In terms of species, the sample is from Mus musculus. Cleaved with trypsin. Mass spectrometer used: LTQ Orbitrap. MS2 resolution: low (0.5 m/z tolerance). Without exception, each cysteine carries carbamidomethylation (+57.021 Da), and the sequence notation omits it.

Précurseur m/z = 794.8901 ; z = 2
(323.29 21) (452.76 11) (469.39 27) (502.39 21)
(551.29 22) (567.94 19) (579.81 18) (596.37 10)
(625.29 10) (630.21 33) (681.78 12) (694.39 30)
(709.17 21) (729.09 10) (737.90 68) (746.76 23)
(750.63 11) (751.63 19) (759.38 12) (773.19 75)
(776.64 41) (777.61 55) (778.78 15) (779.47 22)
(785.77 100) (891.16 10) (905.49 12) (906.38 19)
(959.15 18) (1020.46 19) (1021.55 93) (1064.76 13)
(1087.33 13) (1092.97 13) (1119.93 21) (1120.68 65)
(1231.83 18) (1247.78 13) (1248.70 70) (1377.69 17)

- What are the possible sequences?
  NPEQVDLYQFMAK(+6.02) (prob. 0.99)

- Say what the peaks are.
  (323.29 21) [b3-H2O] (452.76 11) [none] (469.39 27) [b4] (502.39 21) [y4]
(551.29 22) [b5-NH3] (567.94 19) [none] (579.81 18) [none] (596.37 10) [none]
(625.29 10) [none] (630.21 33) [y5] (681.78 12) [none] (694.39 30) [none]
(709.17 21) [none] (729.09 10) [y12-H2O 2+] (737.90 68) [y12 2+] (746.76 23) [none]
(750.63 11) [none] (751.63 19) [none] (759.38 12) [none] (773.19 75) [none]
(776.64 41) [none] (777.61 55) [none] (778.78 15) [none] (779.47 22) [b7-NH3]
(785.77 100) [prec-H2O 2+] (891.16 10) [none] (905.49 12) [none] (906.38 19) [y7]
(959.15 18) [none] (1020.46 19) [none] (1021.55 93) [y8] (1064.76 13) [none]
(1087.33 13) [b9] (1092.97 13) [none] (1119.93 21) [none] (1120.68 65) [y9]
(1231.83 18) [none] (1247.78 13) [none] (1248.70 70) [y10] (1377.69 17) [y11]

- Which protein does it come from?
  Methionine--tRNA ligase, cytoplasmic (Mars1, Q68FL6), residues 544 to 556.